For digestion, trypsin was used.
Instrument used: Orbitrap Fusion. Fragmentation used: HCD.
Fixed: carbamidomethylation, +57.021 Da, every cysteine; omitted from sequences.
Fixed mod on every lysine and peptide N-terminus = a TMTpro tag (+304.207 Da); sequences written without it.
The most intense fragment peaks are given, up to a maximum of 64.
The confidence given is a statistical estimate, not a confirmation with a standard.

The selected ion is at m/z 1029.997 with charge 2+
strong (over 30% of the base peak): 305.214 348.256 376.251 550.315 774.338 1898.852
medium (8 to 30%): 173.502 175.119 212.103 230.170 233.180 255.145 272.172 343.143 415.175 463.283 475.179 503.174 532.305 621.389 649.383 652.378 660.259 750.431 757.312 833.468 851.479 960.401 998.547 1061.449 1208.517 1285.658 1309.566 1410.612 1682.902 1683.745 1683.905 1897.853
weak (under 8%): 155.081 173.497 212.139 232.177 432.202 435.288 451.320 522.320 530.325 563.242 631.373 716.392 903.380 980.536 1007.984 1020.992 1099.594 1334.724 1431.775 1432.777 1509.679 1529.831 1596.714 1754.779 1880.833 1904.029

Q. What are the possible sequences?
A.
1. ASSVTTFTGEPNMCPR | confident, 99%

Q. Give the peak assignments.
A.
y1 175.119
internal-PN 212.103
y2-NH3 255.145
y2 272.172
tag ion 305.214
internal-PNM 343.143
a1 348.256
b1 376.251
y3-NH3 415.175
y3 432.202
a2 435.288
b2 463.283
internal-PNMC 503.174
a3 522.320
b3-H2O 532.305
b3 550.315
y4 563.242
a4 621.389
b4-H2O 631.373
b4 649.383
y5-NH3 660.259
b5 750.431
y6-NH3 757.312
y6 774.338
b6-H2O 833.468
b6 851.479
y7 903.380
y8 960.401
b7-H2O 980.536
b7 998.547
precursor-H2O++ 1020.992
y9 1061.449
b8 1099.594
y10 1208.517
b10 1285.658
y11 1309.566
y12 1410.612
y13 1509.679
y14 1596.714
y15 1683.745